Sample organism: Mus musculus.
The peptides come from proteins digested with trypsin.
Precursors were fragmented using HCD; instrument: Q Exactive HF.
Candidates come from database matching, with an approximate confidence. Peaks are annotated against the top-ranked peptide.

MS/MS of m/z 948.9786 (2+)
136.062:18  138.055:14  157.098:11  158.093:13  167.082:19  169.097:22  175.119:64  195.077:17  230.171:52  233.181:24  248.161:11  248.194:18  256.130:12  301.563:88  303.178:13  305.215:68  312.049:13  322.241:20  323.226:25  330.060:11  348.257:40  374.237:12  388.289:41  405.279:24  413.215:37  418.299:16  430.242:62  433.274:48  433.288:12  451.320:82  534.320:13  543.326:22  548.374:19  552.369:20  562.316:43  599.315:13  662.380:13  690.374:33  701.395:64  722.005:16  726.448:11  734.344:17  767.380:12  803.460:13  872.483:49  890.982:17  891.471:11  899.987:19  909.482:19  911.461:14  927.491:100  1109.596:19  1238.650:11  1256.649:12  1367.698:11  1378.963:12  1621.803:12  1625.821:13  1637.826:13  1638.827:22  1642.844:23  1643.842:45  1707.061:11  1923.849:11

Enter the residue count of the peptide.
Residue count: 14.

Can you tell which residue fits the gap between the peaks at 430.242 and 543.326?
They sit 113.084 apart, and that matches leucine or isoleucine (L/I) (residue mass 113.084).

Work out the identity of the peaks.
- y1-17, 158.093
- internal PA, 169.097
- y1, 175.119
- internal PAS, 256.130
- tag ion, 305.215
- a1, 405.279
- y4-17, 413.215
- y4, 430.242
- b1, 433.274
- a2, 534.320
- y5, 543.326
- b2, 562.316
- a3, 662.380
- b3, 690.374
- y7, 701.395
- b4, 803.460
- b5-98, 872.483
- precursor-98^2+, 899.987
- y9-18, 909.482
- y9, 927.491
- y11-98, 1109.596
- b9-98, 1256.649

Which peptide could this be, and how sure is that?
[TMTpro]-QEQLS[Phospho]PEGTLPASR (confidence 99%)

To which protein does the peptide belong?
Sickle tail protein (Skt, A2AQ25), residues 1643 to 1656; it is shared, with other genes numbering 1.

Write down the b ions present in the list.
b1, b2, b3 and b4.

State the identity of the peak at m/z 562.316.
The ion observed at m/z 562.316 is b2. It represents the first 2 residues (QE), charge 1+.